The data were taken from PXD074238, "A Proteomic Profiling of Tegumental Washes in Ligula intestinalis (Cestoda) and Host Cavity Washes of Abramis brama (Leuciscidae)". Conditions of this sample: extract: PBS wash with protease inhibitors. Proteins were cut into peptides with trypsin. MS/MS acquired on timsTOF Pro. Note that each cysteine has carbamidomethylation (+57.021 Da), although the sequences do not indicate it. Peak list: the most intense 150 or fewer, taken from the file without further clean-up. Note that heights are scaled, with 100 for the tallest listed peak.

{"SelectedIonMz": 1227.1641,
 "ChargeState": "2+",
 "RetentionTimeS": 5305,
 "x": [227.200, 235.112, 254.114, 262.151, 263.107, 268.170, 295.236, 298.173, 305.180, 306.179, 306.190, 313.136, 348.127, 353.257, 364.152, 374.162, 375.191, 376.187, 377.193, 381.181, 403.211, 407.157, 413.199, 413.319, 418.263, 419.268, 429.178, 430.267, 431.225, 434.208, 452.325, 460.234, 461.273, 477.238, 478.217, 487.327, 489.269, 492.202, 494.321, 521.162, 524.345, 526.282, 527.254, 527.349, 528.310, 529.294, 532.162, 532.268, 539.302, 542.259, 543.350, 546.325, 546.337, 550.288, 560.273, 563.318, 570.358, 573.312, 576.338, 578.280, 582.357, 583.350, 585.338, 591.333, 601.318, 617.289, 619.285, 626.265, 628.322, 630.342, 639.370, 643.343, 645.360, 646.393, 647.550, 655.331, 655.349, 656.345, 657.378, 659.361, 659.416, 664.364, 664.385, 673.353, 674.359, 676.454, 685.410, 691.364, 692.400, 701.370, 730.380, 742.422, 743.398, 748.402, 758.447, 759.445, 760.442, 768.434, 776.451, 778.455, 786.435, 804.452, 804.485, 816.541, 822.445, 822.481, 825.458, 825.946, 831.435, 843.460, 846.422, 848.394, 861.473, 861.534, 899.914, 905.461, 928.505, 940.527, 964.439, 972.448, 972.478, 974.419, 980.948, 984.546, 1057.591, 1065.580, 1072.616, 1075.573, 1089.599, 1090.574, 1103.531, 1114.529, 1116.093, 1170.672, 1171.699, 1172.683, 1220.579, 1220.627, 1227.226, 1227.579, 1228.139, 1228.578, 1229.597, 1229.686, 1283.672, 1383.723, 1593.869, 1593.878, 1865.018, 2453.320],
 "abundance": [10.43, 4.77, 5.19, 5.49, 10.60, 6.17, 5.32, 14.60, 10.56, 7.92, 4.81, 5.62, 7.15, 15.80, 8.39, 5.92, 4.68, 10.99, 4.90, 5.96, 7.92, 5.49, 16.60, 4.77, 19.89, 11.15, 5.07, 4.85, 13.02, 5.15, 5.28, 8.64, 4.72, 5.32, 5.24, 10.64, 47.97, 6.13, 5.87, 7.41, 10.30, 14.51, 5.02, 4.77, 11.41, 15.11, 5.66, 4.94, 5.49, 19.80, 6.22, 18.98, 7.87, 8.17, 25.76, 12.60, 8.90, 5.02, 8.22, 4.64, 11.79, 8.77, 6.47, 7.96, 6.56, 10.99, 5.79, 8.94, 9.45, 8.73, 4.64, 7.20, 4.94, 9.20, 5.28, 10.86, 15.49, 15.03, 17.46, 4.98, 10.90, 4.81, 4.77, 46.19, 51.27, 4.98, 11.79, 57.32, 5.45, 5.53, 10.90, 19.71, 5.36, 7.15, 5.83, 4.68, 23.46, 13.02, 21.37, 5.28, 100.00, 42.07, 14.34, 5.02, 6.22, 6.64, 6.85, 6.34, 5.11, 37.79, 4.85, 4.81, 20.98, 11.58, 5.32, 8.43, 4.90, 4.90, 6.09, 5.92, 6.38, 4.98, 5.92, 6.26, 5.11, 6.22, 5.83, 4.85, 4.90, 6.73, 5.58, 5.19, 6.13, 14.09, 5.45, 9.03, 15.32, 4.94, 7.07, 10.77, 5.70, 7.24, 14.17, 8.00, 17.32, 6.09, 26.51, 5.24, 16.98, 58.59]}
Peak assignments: 305.180 y3, 364.152 FDT internal, 376.187 LFD internal, 377.193 LFD internal M+1, 407.157 DQY internal, 418.263 y4, 419.268 y4 M+1, 461.273 a4, 477.238 LFDT internal, 489.269 b4, 528.310 y5-H2O, 529.294 y5-NH3, 546.325 y5, 643.343 PLVFAD internal, 659.416 y6, 673.353 b6-H2O, 691.364 b6, 748.402 y13++, 776.451 a7, 786.435 b7-H2O, 804.452 b7, 822.481 y7, 825.458 y15++, 843.460 b8-H2O, 861.473 b8, 940.527 b9-H2O, 1170.672 b11, 1283.672 y11, 2453.320 precursor
Plausible peptides:
1. LLFDTTIGPLVFADQYLQLSAK - very high, 99%
Chemical formula: C116H181N25O33
Calculated mass: 2452.3254 Da
Mass error: -4.8 ppm
Cleavages seen: 11 of 21